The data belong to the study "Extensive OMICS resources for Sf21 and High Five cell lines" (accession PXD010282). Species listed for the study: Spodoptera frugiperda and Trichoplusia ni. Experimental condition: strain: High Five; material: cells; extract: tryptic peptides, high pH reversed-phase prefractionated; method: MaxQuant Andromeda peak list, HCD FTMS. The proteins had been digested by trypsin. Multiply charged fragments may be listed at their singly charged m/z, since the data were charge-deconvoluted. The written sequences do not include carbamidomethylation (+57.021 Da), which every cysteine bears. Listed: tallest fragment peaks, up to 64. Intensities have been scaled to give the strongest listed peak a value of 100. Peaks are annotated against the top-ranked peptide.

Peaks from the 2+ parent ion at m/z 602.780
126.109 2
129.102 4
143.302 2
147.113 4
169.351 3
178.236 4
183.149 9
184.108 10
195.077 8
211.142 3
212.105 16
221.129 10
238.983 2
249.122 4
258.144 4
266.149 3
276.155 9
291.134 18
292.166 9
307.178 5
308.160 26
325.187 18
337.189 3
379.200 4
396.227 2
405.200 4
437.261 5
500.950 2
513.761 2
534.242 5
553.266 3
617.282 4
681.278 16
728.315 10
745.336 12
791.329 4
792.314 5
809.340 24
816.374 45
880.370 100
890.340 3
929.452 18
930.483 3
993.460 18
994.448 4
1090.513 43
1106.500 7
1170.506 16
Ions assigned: 147.11 -> y1 +K, 276.16 -> y2 +E, 405.20 -> y3 +E, 534.24 -> y4 +E, 681.28 -> y5 +M(+15.99), 809.34 -> y6 +Q, 880.37 -> y7 +A, 993.46 -> y8 +L, 1090.51 -> y9 +P, 212.11 -> b2 +NP, 325.19 -> b3 +L, 396.23 -> b4 +A, 129.10 -> y1-H2O, 258.14 -> y2-H2O, 617.28 -> y5-CH4SO, 745.34 -> y6-CH4SO, 791.33 -> y6-H2O, 792.31 -> y6-NH3, 816.37 -> y7-CH4SO, 195.08 -> b2-NH3, 307.18 -> b3-H2O, 308.16 -> b3-NH3, 379.20 -> b4-NH3, 994.45 -> b9-CH4SO, 184.11 -> a2
Peptide call: NPLAQM(+15.99)EEEK [high, 99%]
Modified residues: oxidation on M6; Calculated monoisotopic mass: 1203.5442 Da; Measured neutral mass: 1203.545 Da; Order not fixed by the main ion series: none